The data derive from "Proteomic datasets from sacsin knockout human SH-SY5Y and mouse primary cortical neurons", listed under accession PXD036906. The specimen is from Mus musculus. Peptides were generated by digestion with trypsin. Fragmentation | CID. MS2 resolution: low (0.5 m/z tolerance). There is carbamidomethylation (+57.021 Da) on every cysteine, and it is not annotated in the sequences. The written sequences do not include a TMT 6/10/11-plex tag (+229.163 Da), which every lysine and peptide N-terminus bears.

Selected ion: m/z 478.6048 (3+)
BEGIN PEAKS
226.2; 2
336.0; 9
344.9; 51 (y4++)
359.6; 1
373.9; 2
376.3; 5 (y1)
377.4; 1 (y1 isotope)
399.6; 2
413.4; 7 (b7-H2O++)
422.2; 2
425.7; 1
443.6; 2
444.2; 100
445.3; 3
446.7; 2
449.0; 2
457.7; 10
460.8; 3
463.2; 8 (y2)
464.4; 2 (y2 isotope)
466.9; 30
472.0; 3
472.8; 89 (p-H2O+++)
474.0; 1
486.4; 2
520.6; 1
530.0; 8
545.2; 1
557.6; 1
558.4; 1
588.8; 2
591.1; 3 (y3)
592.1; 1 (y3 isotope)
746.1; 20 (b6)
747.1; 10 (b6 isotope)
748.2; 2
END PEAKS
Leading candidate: ESVGGSPQSK, near certain, 99%
Modifications: only the fixed ones
Elemental formula: C55[13C]8H106N14[15N]2O21
Calculated mass: 1432.7928 Da
Precursor mass error: -0.1 ppm
Bonds covered: 4 of 9
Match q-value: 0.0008
Source protein: Dematin (Dmtn, Q9WV69)
Measured neutral mass: 1432.793 Da
Residues the ladder does not order: E1-S6